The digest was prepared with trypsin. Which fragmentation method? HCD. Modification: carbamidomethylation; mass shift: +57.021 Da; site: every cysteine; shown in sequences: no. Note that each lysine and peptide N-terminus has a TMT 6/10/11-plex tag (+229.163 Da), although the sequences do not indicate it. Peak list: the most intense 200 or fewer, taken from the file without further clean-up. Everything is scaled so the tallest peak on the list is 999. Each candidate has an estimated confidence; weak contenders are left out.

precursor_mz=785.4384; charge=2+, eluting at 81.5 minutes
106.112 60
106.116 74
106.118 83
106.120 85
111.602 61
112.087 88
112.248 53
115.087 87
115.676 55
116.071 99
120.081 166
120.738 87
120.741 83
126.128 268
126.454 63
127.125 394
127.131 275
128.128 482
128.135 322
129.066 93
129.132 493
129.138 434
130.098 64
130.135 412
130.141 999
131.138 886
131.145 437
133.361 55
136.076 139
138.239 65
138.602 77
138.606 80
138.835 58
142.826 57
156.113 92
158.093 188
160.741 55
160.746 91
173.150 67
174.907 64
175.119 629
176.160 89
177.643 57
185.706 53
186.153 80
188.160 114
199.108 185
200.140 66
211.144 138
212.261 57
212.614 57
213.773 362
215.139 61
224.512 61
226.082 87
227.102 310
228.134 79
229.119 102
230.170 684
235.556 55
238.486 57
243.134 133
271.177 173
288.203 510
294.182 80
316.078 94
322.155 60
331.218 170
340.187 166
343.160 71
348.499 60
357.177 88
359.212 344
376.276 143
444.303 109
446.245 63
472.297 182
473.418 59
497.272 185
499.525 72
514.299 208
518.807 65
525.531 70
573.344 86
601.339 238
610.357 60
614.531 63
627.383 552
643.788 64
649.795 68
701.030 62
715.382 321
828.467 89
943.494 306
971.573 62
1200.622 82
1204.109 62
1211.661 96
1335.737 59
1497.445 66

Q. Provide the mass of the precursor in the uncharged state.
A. Neutral mass: 1568.862 Da; formula: (m/z − 1.00728) × 2.

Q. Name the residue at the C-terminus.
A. Arginine, i.e. R.

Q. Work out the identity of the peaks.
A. y1 175.119, y2 288.203, y4 514.299, y5 627.383, y10 1211.661, b1 359.212, b2 472.297, b3 601.339, b4 715.382, b5 828.467, b6 943.494, y1-NH3 158.093, y2-NH3 271.177, y4-NH3 497.272, y5-NH3 610.357, a1 331.218, a2 444.303, a3 573.344, int PE-CO 199.108, int NI-CO 200.140, int LP 211.144, int LE-CO 215.139, int PE 227.102, int NI 228.134, int ID 229.119, int LE 243.134, int LPE 340.187, int NID 343.160, int LEN 357.177, immonium R-NH3 112.087, whole tag 230.170, reporter 126.128, reporter 127.125, reporter 127.131, reporter 128.128, reporter 128.135, reporter 129.132, reporter 129.138, reporter 130.135, reporter 130.141, reporter 131.138, reporter 131.145

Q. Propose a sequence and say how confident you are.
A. ELENIDLPELR
Conf.: high, 99%

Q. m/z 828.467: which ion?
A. m/z 828.467 is identified as b5, representing the first 5 residues (ELENI), charge 1+.

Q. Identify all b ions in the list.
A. b1, b2, b3, b4, b5 and b6.